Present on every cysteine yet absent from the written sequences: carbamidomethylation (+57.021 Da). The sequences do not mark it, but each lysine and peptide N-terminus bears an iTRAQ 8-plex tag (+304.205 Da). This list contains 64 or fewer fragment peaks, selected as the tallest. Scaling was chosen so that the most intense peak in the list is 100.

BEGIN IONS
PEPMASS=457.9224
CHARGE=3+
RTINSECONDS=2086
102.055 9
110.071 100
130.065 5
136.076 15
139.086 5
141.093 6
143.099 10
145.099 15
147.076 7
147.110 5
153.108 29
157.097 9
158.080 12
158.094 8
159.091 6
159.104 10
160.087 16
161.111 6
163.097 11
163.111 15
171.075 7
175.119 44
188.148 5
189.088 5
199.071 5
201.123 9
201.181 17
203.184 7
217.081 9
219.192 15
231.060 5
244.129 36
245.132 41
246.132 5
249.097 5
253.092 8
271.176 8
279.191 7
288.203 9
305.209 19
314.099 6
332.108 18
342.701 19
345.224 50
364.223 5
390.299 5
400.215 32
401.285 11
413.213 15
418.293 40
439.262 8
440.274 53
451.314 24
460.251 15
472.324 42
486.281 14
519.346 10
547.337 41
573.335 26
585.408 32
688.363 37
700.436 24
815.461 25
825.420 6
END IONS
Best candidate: LEHDLDGLR
Match confidence: 50%
Other candidates: LEHDIDGLR, probability 50%
Mass alone cannot separate the I and L versions.
Precursor neutral mass: 1370.745 Da
Explained peaks for the leading candidate:
102.055,imm. E
110.071,imm. H
158.094,y1-17
175.119,y1
253.092,internal-HD
271.176,y2-17
288.203,y2
342.701,b3^2+
345.224,y3
390.299,a1
400.215,b4^2+
413.213,y7^2+
418.293,b1
460.251,y4
519.346,a2
547.337,b2
573.335,y5
688.363,y6
825.420,y7

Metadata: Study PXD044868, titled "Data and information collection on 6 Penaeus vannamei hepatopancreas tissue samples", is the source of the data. In terms of species, the sample is from Penaeus vannamei. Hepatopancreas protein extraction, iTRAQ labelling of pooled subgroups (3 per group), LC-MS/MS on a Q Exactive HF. Sample conditions: material: hepatopancreas; treatment: white spot syndrome virus infection; time: 12 h post infection. Proteins were subjected to digestion with trypsin. Note that the instrument was Q Exactive HF.